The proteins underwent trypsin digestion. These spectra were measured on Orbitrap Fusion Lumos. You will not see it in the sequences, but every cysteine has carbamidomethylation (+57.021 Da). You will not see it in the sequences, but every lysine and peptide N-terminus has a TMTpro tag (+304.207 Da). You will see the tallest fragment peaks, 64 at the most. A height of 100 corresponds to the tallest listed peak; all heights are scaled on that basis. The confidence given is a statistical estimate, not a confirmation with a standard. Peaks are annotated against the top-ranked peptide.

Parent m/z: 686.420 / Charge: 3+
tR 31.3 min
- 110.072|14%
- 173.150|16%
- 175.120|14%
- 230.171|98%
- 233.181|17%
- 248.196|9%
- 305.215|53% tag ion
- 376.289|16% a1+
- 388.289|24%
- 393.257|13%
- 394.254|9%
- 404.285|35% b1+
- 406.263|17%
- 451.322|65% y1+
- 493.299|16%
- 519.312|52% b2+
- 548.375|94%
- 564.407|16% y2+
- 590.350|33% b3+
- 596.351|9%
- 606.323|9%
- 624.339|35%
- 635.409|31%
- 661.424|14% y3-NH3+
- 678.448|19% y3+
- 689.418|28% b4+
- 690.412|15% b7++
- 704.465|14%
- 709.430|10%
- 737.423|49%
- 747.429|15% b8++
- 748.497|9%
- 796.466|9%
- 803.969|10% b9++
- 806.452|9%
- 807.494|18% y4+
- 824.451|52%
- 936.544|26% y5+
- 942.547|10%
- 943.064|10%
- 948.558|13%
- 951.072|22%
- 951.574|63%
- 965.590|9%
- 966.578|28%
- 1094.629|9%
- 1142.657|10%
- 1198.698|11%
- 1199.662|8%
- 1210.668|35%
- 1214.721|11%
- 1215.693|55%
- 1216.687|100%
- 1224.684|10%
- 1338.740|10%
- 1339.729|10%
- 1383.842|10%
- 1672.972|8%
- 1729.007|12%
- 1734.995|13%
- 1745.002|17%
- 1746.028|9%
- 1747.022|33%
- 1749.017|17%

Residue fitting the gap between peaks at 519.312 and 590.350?
Gap: 71.038 | Match: alanine (A) | Residue mass: 71.037

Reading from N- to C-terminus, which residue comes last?
K, lysine.

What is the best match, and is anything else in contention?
{"VDAVKEENLK": "confident, 99%"}

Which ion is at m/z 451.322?
The peak at m/z 451.322 comes from y1+, that is, the last residue (K), charge 1+.

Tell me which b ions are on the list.
b1, b2, b3, b4, b7, b8 and b9.